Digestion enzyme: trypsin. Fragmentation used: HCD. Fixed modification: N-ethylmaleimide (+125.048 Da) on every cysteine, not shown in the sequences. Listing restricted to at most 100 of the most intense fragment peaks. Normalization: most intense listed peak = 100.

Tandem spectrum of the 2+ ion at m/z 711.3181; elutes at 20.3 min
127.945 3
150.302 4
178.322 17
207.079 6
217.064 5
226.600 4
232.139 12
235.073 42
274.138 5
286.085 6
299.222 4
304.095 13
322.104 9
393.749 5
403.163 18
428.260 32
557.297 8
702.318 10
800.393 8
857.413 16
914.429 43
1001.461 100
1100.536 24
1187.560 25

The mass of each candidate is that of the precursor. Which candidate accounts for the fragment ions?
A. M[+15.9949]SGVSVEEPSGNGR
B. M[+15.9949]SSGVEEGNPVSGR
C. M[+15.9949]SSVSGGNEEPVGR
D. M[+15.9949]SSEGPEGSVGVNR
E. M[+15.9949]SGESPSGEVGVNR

C - M[+15.9949]SSVSGGNEEPVGR. Matched b and y ions stand at 3 for A, 5 for B, 11 for C, 4 for D and 2 for E.

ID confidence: 99%
Ions assigned:
a2: 207.079
b2-H2O: 217.064
y2: 232.139
b2: 235.073
internal SSV: 274.138
b3-H2O: 304.095
b3: 322.104
b4-H2O: 403.163
y4: 428.260
y5: 557.297
parent-H2O++: 702.318
y7: 800.393
y8: 857.413
y9: 914.429
y10: 1001.461
y11: 1100.536
y12: 1187.560